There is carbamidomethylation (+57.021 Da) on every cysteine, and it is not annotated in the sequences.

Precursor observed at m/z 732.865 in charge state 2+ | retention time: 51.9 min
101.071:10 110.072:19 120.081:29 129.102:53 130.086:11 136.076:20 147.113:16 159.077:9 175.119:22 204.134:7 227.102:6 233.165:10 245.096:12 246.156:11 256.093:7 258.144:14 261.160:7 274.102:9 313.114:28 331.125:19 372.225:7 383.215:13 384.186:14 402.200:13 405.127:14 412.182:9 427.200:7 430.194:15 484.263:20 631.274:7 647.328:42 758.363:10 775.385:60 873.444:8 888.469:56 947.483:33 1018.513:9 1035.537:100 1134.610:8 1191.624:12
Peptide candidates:
* GDTGVFLQYTHAR (0.99)
Modifications: none; Formula: C65H97N19O20; Calculated mass: 1463.7157 Da; Explained intensity: 75%; Backbone bonds with an ion: 10 of 12; Protein match: Probable arginine--tRNA ligase, mitochondrial (RARS2, Q5T160); Position in protein: 457-469; Organism: Homo sapiens; Order not fixed by the main ion series: G1-T3
Annotation:
| m/z | ion |
|---|---|
| 175.119 | y1 +R |
| 246.156 | y2 +A |
| 383.215 | y3 +H |
| 484.263 | y4 +T |
| 647.328 | y5 +Y |
| 775.385 | y6 +Q |
| 888.469 | y7 +L |
| 1035.537 | y8 +F |
| 1134.610 | y9 +V |
| 1191.624 | y10 +G |
| 274.102 | b3 +GDT |
| 331.125 | b4 +G |
| 430.194 | b5 +V |
| 758.363 | y6-NH3 |
| 1018.513 | y8-NH3 |
| 256.093 | b3-H2O |
| 313.114 | b4-H2O |
| 412.182 | b5-H2O |
| 402.200 | a5 |
| 159.077 | int TG |
| 233.165 | int FL-CO |
| 258.144 | int TGV |
| 261.160 | int FL |
| 101.071 | immonium Q |
| 110.072 | immonium H |
| 120.081 | immonium F |
| 136.076 | immonium Y |

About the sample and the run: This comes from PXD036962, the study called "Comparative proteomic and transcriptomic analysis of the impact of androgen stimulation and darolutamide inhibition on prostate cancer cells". Origin (species): Homo sapiens. Sample details: strain: VCaP; material: prostate cancer cell line. The peptides result from digestion with trypsin. Fragment spectra were generated by HCD and measured on Q Exactive Plus.